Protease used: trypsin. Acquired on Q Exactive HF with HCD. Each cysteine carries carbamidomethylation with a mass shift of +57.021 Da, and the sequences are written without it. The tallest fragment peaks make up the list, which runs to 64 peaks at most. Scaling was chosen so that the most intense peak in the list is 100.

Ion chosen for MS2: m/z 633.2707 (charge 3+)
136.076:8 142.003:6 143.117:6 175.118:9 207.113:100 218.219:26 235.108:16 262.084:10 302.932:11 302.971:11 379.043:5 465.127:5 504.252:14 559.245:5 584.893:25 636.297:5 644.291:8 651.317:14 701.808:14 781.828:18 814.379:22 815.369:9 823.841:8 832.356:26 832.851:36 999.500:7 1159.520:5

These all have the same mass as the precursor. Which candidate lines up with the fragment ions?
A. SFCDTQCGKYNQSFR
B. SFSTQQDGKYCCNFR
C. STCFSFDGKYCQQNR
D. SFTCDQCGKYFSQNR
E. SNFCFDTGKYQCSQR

The peptide is SFTCDQCGKYFSQNR (D). Match counts for b and y ions: 8 for A, 3 for B, 2 for C, 11 for D and 1 for E.

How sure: confident
Ions assigned: 175.118 -> y1, 504.252 -> y4, 651.317 -> y5, 814.379 -> y6, 999.500 -> y8, 1159.520 -> y9, 644.291 -> y10^2, 701.808 -> y11^2, 781.828 -> y12^2, 832.356 -> y13^2, 235.108 -> b2, 823.841 -> y13-17^2, 207.113 -> a2, 262.084 -> internal TC, 136.076 -> imm. Y, 832.851 -> y13^2 isotope